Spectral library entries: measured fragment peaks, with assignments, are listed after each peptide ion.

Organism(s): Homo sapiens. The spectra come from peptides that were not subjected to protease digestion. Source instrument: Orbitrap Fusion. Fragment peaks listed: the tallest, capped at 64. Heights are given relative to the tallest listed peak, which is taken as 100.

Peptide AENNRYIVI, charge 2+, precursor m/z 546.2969
102.055 5 E immonium
110.071 5
129.102 4
130.086 2
132.102 16 y1
136.076 9 Y immonium
147.113 3
155.082 3
173.092 13 a2
173.442 3
185.165 4
201.087 10 b2
231.171 19 y2
249.160 3
293.141 4 b5++
360.675 24
368.168 3
374.671 3 b6++
381.699 2
385.196 4 internal NNR
404.197 4
408.704 6
417.217 20
432.257 3
433.260 7 internal RYI
457.249 4
520.264 8
548.257 5 internal NNRY
557.280 3 a5
565.284 6
568.245 4 b5-NH3
572.323 10
585.275 49 b5
600.317 13
633.347 9
649.406 3
659.290 2
661.342 9
677.302 3
684.345 2
703.316 4
713.403 16
720.343 34 a6
731.314 5 b6-NH3
732.432 5
733.298 4
747.355 5
748.337 81 b6
760.411 7
762.391 3
764.376 2
777.463 4 y6
778.421 3
790.387 4
796.443 5
816.400 3
817.431 2
833.427 100 a7
844.398 3 b7-NH3
860.438 8
861.422 92 b7
891.506 29 y7
932.496 42 a8
960.492 26 b8
Assignment confidence: almost certain, 99%

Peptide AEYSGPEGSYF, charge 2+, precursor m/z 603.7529
102.055 5 E immonium
119.050 3
120.081 45 F immonium
127.087 2 internal GP-CO
136.076 100 Y immonium
155.082 8 internal GP
166.086 44 y1
173.092 17 a2
187.072 3 internal EG
199.108 4 internal PE-CO
201.087 20 b2
223.108 9 internal YS-CO
227.103 14 internal PE
251.103 5 internal YS
284.125 22 internal GPE
290.114 7 internal YSG-H2O
301.152 2
308.125 3 internal YSG
325.151 3
327.131 3
329.150 16 y2
335.137 2
341.146 4 internal GPEG
343.161 3
353.146 14
364.150 5 b3
371.157 11 internal SGPE
410.168 9
419.158 2
424.183 2
428.179 6
433.173 3 b4-H2O
451.183 3 b4
455.193 2 y4-H2O
479.190 6
488.215 2
490.195 3 b5-H2O
497.201 6
506.225 5
508.203 3 b5
516.209 6
534.221 5 internal PEGSY
545.238 3
546.219 3
549.199 2
573.232 5
591.242 5
610.248 2
632.268 2
642.254 5
660.263 8
678.275 3
697.281 4
699.299 6 y6
716.288 3 b7-H2O
734.301 3 b7
756.324 3 y7
773.311 2 b8-H2O
783.305 2
791.321 3 b8
823.326 3
842.332 7
860.344 9 b9-H2O
878.355 4 b9
Assignment confidence: almost certain, 99%

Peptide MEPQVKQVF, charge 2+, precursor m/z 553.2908
101.070 12 Q immonium
102.055 9 E immonium
104.053 49 M immonium
110.072 14
115.086 12
120.081 41 F immonium
129.103 37
136.076 24
159.077 9
166.086 59 y1
170.064 14
173.129 16
173.445 16
183.113 9
188.075 66
198.124 11
200.140 10
226.119 91
228.134 16
228.171 15
233.096 100 a2
249.160 25
261.091 34 b2
265.155 13 y2
282.170 11
285.193 11
291.175 8
318.198 23
325.188 73 internal PQV
326.711 59
332.194 9
337.151 15
339.203 9
340.708 17
341.219 15
342.214 8
356.230 27 internal QVK
384.225 11
393.215 9 y3
400.246 10
414.736 17 y7-NH3++
423.249 46 y7++
453.282 37 internal PQVK
455.299 16 internal VKQV
521.310 54 y4
525.314 8
525.353 32
563.331 48
564.316 15
581.342 74 internal PQVKQ
583.355 12
620.378 35 y5
652.415 17
663.382 12
680.409 86 internal PQVKQV
711.382 8
726.401 12
729.395 8
731.409 17 y6-NH3
748.438 16 y6
828.458 93 y7-NH3
841.424 8 b7
845.491 58 y7
906.505 18
Assignment confidence: almost certain, 99%

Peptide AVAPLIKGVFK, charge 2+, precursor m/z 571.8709
110.071 28
120.081 52 F immonium
129.102 100 y1-H2O
130.087 22 y1-NH3
132.102 7
134.556 4
136.076 30
143.118 38 a2
147.113 30 y1
169.097 7
171.113 41 b2
173.092 5
173.443 66
183.113 31
183.149 15
183.271 4
185.092 6
199.107 6
201.124 22
211.144 19
215.103 7
215.139 6
225.098 5
239.151 6
240.135 7
242.150 8 b3
247.108 6
258.145 8
260.198 6
282.181 7 internal APL
307.810 5
316.324 6
316.352 9
316.398 6
318.998 6
342.204 8
347.193 9
421.190 6
421.225 7
450.271 8 y4
451.298 58 y8++
500.185 6
578.367 13 y5
608.409 8 internal PLIKGV
657.322 6
658.367 12
668.278 7
691.449 28 y6
755.482 10
772.435 11
785.514 10
795.493 10
799.395 35
804.540 20 y7
872.551 19
878.795 14
878.895 10
884.493 12
886.561 14
901.587 47 y8
912.480 12
942.557 10
972.625 10 y9
1014.625 8
Assignment confidence: almost certain, 99%

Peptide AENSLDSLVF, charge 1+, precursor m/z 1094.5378
173.092 10 a2
173.129 9
173.443 100
184.072 17
201.087 51 b2
201.124 26
202.082 29
226.084 9
229.119 12
237.124 19
249.124 8
251.122 9
254.150 9
277.118 48
296.089 11
297.157 14
298.140 55
300.192 8
313.116 21
315.028 8
315.088 9
315.109 10
315.129 40 b3
315.166 14
316.151 40
367.163 10
381.178 35
383.195 35
384.151 53
385.136 10
385.172 14
402.164 33 b4
413.169 11
419.497 10
426.201 13
430.195 20
438.201 9
440.185 29
452.215 10
469.242 20
470.224 52
487.253 28 a5
497.237 12 b5-H2O
499.218 8
508.242 9
515.249 8 b5
517.229 13
524.204 9
566.257 11
567.239 8
567.285 8
577.225 9
584.268 10
585.252 11
630.272 17 b6
672.288 12
682.275 14
698.338 11
699.298 15 b7-H2O
700.285 17 b7-NH3
717.310 13 b7
767.362 12
875.217 12
926.409 10
Assignment confidence: almost certain, 99%